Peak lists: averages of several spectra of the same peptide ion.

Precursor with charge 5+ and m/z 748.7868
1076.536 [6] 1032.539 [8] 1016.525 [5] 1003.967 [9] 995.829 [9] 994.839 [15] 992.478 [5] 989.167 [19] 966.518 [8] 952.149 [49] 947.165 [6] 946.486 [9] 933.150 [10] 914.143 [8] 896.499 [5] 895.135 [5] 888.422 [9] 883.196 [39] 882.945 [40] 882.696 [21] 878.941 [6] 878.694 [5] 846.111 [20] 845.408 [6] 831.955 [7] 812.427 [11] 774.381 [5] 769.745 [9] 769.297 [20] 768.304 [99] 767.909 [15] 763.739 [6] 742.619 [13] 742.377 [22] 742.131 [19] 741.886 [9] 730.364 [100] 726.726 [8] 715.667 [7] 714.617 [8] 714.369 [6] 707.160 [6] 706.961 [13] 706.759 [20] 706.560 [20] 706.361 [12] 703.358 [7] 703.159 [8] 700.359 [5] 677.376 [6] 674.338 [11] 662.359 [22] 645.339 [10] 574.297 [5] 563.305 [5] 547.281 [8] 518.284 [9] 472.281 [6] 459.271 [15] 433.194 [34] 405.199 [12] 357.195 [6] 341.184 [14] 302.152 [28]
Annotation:
459.271 → y4
574.297 → y5 +D
774.381 → y7 +EA
888.422 → y8 +N
1016.525 → y9 +K
662.359 → y12^2 +PPI
767.909 → y14^2 +PN
831.955 → y15^2 +K
726.726 → y19^3
812.427 → y21^3 +EQ
846.111 → y22^3 +T
895.135 → y23^3 +F
914.143 → y24^3 +G
933.150 → y25^3 +G
952.149 → y26^3 +G
994.839 → y27^3 +Q
706.361 → y32^5
645.339 → b6
1032.539 → b28^3
302.152 → internal-PGF
433.194 → internal-PGFM
674.338 → internal-PGFMIQ
706.560 → y32^5 M+1
706.759 → y32^5 M+2
706.961 → y32^5 M+3
Assignment: VIPGFMIQGGGFTEQMQQKKPNPPIKNEADNGLR
Reliability: 99%
PTMs: none
Chemical formula: C164H263N47O49S2
Calculated mass: 3738.8974 Da
Cleavages seen: 19 of 33
Taxon: Escherichia coli
Residues the ladder does not order: V1-I2, P3-M6, E14-Q15, M16-K19, P21-N22, P23-I25, N31-R34

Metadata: The origin of the sample is Escherichia coli. MS/MS fragmentation: HCD.